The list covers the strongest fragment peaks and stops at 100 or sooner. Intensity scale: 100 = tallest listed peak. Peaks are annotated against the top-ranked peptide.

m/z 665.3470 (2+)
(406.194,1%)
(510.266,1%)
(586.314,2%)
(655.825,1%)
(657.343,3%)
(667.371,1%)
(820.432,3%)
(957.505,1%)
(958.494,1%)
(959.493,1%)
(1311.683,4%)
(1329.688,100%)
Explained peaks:
820.43	y7
957.51	y8
586.31	y9++
510.27	b4
657.34	b5
1329.69	prec
Best hit: GTK(hib)HFEALANR, 40%
Neutral mass: 1328.679 Da

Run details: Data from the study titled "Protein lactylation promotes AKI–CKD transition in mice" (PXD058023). Species: Mus musculus. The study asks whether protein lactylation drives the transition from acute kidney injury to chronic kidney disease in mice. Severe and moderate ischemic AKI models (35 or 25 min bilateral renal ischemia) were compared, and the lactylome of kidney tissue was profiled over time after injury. The sample: material: kidney. For digestion, trypsin was used. Tandem mass spectra were obtained on timsTOF Pro. The software merged each recognised isotope cluster into one peak at charge 1.